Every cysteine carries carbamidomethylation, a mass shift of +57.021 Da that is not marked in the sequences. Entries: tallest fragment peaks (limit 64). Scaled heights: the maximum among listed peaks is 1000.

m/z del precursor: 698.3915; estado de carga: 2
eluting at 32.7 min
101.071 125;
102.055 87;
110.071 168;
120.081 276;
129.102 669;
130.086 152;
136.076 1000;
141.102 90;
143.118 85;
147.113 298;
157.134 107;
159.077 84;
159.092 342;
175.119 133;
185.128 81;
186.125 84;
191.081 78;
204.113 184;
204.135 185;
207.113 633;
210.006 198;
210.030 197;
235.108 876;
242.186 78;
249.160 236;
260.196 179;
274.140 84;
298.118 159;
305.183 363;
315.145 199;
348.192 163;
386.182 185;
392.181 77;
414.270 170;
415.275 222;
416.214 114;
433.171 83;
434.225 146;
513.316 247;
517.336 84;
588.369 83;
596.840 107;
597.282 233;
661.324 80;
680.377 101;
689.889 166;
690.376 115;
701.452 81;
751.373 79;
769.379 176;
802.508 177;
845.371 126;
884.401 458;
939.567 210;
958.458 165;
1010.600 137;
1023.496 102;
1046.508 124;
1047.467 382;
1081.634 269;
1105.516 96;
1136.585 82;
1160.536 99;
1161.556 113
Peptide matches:
- WQAAHTLASGLLK, very high, 99%
Modified residues: none; Mass error: +1.0 ppm; Explained intensity: 32%; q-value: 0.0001; Source protein: Putative aminopeptidase N (TGGT1_224350A, S7WBR7)
Fragment assignments:
ion	m/z
y1-H2O	129.102
W immonium	159.092
y1	147.113
y11	1081.634
y9	939.567
b2	315.145
b3	386.182
y2	260.196
y8	802.508
H immonium	110.071
prec-NH3++	689.889
b2-NH3	298.118
y1-NH3	130.086
y10	1010.600
Q immonium	101.071
y12-NH3++	596.840
b10	1023.496
y5	517.336
y6	588.369
b11	1136.585
y7	701.452
y2-H2O	242.186

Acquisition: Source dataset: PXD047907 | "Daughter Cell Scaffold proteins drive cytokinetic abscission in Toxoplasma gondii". Sample organism: Toxoplasma gondii GT1. Experimental condition: material: tachyzoites. Protease: trypsin. MS instrument: Q Exactive.